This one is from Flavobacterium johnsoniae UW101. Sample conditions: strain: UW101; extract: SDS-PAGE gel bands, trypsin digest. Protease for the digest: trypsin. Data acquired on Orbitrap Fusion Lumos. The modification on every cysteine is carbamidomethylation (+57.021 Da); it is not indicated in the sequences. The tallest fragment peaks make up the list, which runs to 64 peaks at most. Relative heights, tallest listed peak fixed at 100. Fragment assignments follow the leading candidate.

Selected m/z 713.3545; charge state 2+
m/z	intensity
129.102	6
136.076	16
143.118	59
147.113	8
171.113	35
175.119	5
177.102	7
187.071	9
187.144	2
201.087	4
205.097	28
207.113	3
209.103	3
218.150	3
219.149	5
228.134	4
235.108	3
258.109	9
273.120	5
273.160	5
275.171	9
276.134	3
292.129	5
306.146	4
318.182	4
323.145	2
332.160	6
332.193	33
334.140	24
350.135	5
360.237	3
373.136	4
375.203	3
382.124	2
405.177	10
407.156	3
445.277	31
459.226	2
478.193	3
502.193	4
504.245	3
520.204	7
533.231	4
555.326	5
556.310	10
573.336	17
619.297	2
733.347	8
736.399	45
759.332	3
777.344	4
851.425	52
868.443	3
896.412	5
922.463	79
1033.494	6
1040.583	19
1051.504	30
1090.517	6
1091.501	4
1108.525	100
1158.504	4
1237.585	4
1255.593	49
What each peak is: 147.11 y1+ +K, 218.15 y2+ +A, 275.17 y3+ +G, 332.19 y4+ +G, 445.28 y5+ +L, 573.34 y6+ +Q, 736.40 y7+ +Y, 851.43 y8+ +D, 922.46 y9+ +A, 1051.50 y10+ +E, 1108.53 y11+ +G, 1255.59 y12+ +F, 171.11 b2+ +AV, 318.18 b3+ +F, 375.20 b4+ +G, 504.25 b5+ +E, 129.10 y1-H2O+, 556.31 y6-NH3+, 1033.49 y10-H2O+, 1090.52 y11-H2O+, 1091.50 y11-NH3+, 1237.59 y12-H2O+, 619.30 y12-H2O++, 143.12 a2+, 177.10 internal FG-CO, 187.07 internal GE, 201.09 internal EA, 205.10 internal FG, 228.13 internal LGG, 258.11 internal GEA, 292.13 internal YQ, 334.14 internal FGE, 350.14 internal ADY, 373.14 internal GEAD, 405.18 internal FGEA, 407.16 internal DYQ, 478.19 internal ADYQ, 136.08 immonium Y
Interpretation: AVFGEADYQLGGAK
Certainty: secure
Formula: C64H96N16O21 | Mass error: +0.6 ppm | Intensity explained: 86% | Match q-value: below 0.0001 | Species: Flavobacterium johnsoniae | Precursor neutral mass: 1424.694 Da | Order not shown by the fragments: A1-V2